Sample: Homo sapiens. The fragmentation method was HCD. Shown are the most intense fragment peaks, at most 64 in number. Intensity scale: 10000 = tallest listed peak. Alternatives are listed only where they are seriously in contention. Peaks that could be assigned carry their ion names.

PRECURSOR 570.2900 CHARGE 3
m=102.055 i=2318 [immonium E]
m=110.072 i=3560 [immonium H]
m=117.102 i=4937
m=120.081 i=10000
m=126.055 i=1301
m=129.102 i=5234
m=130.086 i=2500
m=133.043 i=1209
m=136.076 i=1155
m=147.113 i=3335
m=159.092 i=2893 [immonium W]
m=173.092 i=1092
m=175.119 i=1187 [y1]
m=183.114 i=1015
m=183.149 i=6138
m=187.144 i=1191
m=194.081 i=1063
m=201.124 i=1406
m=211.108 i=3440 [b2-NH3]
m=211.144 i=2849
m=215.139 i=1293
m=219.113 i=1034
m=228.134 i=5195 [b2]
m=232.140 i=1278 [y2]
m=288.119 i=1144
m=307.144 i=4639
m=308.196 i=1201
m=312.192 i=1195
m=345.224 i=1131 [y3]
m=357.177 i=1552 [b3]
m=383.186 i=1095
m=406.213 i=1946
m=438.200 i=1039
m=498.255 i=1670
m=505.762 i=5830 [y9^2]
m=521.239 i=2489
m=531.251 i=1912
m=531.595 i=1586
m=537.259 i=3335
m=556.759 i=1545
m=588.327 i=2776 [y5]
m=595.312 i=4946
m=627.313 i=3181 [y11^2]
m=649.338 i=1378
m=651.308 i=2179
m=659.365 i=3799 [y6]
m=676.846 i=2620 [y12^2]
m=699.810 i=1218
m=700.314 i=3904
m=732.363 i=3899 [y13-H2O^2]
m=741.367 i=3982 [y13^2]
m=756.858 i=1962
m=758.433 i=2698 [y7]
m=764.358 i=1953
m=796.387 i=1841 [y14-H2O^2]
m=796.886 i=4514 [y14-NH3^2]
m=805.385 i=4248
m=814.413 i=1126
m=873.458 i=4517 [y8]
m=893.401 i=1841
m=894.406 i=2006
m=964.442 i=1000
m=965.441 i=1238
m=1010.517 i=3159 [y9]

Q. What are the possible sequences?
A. VQEVGWHDVAGWLGR [0.99]

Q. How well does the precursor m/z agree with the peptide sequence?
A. Against the calculated m/z of 570.2900, the error is 0.0 ppm.